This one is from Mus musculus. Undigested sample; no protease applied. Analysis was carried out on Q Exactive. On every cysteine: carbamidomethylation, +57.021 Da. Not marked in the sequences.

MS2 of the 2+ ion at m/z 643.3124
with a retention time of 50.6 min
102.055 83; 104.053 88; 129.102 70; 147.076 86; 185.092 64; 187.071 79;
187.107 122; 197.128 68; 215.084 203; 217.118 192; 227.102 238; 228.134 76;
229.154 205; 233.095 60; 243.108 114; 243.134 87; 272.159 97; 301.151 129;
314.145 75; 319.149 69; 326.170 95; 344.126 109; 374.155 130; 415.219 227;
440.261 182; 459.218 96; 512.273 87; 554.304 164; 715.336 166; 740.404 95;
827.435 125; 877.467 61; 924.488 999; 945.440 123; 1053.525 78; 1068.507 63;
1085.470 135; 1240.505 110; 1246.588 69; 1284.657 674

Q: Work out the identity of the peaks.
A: y_2 187.107 | y_4 440.261 | y_5 554.304 | y_7 740.404 | y_8 827.435 | y_9 924.488 | y_10 1053.525 | b_2 233.095 | b_2-H2O 215.084 | b_3-H2O 344.126 | internal-SVN 301.151 | imm. E 102.055 | imm. M 104.053

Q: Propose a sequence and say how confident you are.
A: MTEPSSVNPRPA 0.99

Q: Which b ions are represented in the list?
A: b2.

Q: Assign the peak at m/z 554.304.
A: m/z 554.304 is identified as y_5, representing the last 5 residues (NPRPA), charge 1+.